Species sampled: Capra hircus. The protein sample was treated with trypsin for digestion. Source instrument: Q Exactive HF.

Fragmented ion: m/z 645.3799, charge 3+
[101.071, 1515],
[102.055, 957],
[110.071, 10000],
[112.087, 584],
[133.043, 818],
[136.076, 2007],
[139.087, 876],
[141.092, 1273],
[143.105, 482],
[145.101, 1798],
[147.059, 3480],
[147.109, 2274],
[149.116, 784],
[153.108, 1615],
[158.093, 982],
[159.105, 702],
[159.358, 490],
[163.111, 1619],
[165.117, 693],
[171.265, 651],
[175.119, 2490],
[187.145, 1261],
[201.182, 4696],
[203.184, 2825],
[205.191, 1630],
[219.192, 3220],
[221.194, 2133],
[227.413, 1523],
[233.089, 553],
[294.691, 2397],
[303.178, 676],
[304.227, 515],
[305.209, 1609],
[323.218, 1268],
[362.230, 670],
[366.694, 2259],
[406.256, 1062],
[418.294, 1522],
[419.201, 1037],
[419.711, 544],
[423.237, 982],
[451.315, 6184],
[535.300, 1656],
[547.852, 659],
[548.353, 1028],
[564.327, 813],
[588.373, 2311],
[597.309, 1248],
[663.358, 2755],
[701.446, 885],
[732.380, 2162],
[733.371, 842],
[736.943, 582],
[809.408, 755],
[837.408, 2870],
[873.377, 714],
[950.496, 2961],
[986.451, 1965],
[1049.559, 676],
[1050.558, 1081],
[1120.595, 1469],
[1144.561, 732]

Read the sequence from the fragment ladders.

The precursor is at m/z 645.3799, its charge is 3+, and its neutral mass is 1933.118 Da.

b ions in order from the N-terminus, measured from a proton (1.007):
b1 406.256: +405.249 = T with the terminal +304.21
b2 535.300: +129.044 = E
b3 663.358: +128.058 = Q
b ion 837.408: +174.050 = tentatively S + S
b ion 950.496: +113.088 = L/I
b ion 1049.559: +99.063 = V
b ion 1120.595: +71.036 = A
Between the last b ion and the whole peptide (MH+ - H2O): 795.52 = residues not identified by this step

These steps get as far as [iTRAQ8plex]-TEQ(174.050 Da)LVA(795.52 Da), leaving the gaps open. L is written for L/I.

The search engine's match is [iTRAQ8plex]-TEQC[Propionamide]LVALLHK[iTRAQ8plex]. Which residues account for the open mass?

The gap of 174.050 is C[Propionamide], calculated 174.046.
The gap of 795.52 is LLHK[iTRAQ8plex], calculated 795.527.
Its calculated mass is 1933.128 Da, and the precursor gives 1933.118.

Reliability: probable
Peak assignments: 101.071 [imm. Q] | 102.055 [imm. E] | 110.071 [imm. H] | 294.691 [y2++] | 305.209 [tag ion] | 406.256 [b1] | 451.315 [y1] | 535.300 [b2] | 588.373 [y2] | 663.358 [b3] | 809.408 [a4] | 837.408 [b4] | 950.496 [b5] | 1049.559 [b6] | 1120.595 [b7]